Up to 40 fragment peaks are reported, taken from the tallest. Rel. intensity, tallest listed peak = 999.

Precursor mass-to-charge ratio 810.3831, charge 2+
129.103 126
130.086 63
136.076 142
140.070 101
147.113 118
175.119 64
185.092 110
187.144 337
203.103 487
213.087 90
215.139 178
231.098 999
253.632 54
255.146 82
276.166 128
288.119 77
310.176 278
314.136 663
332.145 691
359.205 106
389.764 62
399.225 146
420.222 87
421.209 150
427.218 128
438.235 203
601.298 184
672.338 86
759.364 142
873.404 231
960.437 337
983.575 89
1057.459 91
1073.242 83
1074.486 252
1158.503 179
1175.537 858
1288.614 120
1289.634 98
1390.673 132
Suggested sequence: TETITNSNSAYQYK (confidence 0.99)
Elemental formula: C69H106N18O27 | Calculated mass: 1618.7475 Da | Precursor error: +2.6 ppm | Share of listed intensity explained: 84%
Ions assigned: 147.113: y1, 310.176: y2, 438.235: y3, 601.298: y4, 672.338: y5, 759.364: y6, 873.404: y7, 960.437: y8, 1074.486: y9, 1175.537: y10, 1288.614: y11, 231.098: b2, 332.145: b3, 129.103: y1-H2O, 130.086: y1-NH3, 420.222: y3-H2O, 421.209: y3-NH3, 1057.459: y9-NH3, 1158.503: y10-NH3, 213.087: b2-H2O, 314.136: b3-H2O, 427.218: b4-H2O, 203.103: a2, 187.144: int(TI-CO), 215.139: int(TI), 136.076: immonium Y

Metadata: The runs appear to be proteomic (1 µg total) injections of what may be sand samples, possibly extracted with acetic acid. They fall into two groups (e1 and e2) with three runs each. Protein cleavage by trypsin. Fragmentation: HCD.